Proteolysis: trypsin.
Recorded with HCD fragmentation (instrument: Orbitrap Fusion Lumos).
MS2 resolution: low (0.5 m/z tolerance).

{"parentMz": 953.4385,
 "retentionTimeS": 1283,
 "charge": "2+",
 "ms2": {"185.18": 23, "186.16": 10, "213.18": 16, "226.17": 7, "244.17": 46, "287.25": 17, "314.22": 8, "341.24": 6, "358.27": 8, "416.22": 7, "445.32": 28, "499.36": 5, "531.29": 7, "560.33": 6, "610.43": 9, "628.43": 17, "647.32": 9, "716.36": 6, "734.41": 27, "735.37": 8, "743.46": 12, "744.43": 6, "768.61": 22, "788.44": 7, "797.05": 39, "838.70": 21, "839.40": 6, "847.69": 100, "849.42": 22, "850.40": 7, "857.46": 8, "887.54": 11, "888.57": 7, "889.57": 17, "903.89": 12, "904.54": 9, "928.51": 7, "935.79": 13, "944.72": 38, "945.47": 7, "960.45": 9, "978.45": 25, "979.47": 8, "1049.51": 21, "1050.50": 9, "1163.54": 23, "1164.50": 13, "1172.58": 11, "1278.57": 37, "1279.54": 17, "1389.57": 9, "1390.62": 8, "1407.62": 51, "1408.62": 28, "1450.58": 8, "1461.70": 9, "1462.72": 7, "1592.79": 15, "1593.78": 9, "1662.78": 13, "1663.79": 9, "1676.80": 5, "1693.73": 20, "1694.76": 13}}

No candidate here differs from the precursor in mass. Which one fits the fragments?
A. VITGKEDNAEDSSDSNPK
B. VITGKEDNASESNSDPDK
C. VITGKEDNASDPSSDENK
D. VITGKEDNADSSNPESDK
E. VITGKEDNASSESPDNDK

Candidate A, VITGKEDNAEDSSDSNPK. Ion types: b and y; matched: 28 for A, 19 for B, 18 for C, 18 for D and 18 for E.

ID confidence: firm, 99%
Annotation:
ion	m/z
y16²⁺	847.69
y13	1407.62
y2	244.17
y15²⁺	797.05
precursor-H2O²⁺	944.72
y12	1278.57
y13 iso1	1408.62
y4	445.32
y7	734.41
y9	978.45
y11	1163.54
a2	185.18
y14²⁺	768.61
y8	849.42
y10	1049.51
y16	1693.73
b6	628.43
y12 iso1	1279.54
b2	213.18
y15	1592.79
y16 iso1	1694.76
b16	1662.78
y11 iso1	1164.50
y17²⁺	903.89
b7	743.46
b11	1172.58
b14	1461.70
b16 iso1	1663.79
b6-H2O	610.43
y10 iso1	1050.50
y15 iso1	1593.78
y13-H2O	1389.57
y6	647.32
y9-H2O	960.45
y3	358.27
b8	857.46
y7 iso1	735.37
y9 iso1	979.47
b3	314.22
y2-H2O	226.17
b9	928.51
b14 iso1	1462.72
y8 iso1	850.40
y7-H2O	716.36
b8-H2O	839.40
y5	560.33
y3-NH3	341.24
b7 iso1	744.43
y16-NH3	1676.80
b5	499.36